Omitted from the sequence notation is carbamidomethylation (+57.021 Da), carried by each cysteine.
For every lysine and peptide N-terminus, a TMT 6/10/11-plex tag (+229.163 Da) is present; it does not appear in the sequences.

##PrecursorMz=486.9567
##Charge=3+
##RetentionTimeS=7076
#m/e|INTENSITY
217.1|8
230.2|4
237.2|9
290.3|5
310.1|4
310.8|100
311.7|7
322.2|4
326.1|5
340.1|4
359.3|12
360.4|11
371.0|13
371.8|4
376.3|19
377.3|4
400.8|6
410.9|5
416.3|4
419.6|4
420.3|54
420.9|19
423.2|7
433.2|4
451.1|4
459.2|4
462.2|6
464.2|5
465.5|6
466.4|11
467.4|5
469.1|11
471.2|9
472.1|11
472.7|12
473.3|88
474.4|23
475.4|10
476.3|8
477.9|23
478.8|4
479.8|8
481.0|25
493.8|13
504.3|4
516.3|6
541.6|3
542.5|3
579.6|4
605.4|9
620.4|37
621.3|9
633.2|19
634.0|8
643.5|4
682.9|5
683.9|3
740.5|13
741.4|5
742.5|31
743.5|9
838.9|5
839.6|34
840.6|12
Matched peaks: 376.3 -> y1 +K; 473.3 -> y2 +P; 237.2 -> y2(2+); 620.4 -> y3 +F; 310.8 -> y3(2+); 416.3 -> y5(2+) +NP; 742.5 -> b5; 839.6 -> b6 +P; 420.3 -> b6(2+); 493.8 -> b7(2+) +F; 359.3 -> y4(2+) or y1-17; 481.0 -> precursor-18(3+); 377.3 -> y1 isotope; 474.4 -> y2 isotope; 621.3 -> y3 isotope; 743.5 -> b5 isotope; 840.6 -> b6 isotope
Best candidate: MPVANPFPK
Probability correct: 0.95
Modified residues: only the fixed ones | Theoretical neutral mass: 1457.8470 Da | From protein: B-cell lymphoma 6 protein (BCL6, P41182) | Species: Homo sapiens | Residues the ladder does not order: M1-A4

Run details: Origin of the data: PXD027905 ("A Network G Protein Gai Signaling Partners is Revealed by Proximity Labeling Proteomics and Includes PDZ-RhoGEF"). The sample under study is from Homo sapiens. Enzyme: trypsin. Setup: Orbitrap Fusion, CID. Fragments were measured at unit resolution, so match them within 0.5 m/z.